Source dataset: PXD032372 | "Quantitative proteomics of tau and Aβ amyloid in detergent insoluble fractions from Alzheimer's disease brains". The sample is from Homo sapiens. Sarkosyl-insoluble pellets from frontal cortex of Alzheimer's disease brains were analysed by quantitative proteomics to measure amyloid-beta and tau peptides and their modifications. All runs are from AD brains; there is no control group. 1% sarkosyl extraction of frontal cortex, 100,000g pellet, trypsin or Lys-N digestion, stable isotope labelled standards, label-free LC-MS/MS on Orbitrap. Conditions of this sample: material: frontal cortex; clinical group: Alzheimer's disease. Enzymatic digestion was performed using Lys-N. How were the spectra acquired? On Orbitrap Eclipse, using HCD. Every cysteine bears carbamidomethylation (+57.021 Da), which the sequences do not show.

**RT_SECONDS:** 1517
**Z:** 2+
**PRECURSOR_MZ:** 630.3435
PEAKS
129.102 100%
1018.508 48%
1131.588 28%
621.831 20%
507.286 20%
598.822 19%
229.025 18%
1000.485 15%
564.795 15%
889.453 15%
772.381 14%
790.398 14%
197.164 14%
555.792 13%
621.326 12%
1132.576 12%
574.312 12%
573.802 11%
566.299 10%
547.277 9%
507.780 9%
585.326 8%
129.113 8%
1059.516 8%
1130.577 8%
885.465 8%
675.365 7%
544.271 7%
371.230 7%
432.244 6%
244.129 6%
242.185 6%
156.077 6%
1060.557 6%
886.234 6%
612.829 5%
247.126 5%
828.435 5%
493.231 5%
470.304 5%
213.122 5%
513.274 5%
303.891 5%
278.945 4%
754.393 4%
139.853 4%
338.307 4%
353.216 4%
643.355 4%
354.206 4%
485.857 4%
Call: KIEVDKN(deam)GKDL
ID confidence: 99%
Close rivals: none close
Molecular formula: C54H94N14O20
Precursor error: -3.5 ppm
Protein match: Versican core protein (VCAN, P13611)
Protein's organism: Homo sapiens
Stretches of unproven order: none
Labelled peaks: 242.185 (b2) | 244.129 (int. DK) | 247.126 (y2) | 353.216 (b3-H2O) | 354.206 (b3-NH3) | 371.230 (b3) | 432.244 (y4) | 470.304 (b4) | 507.286 (b9^2+) | 547.277 (y5) | 555.792 (b10-H2O^2+) | 564.795 (b10^2+) | 566.299 (y10^2+) | 585.326 (b5) | 621.831 (p-NH3^2+) | 675.365 (y6) | 772.381 (y7-H2O) | 790.398 (y7) | 828.435 (b7) | 885.465 (b8) | 889.453 (y8) | 1000.485 (y9-H2O) | 1018.508 (y9) | 1131.588 (y10)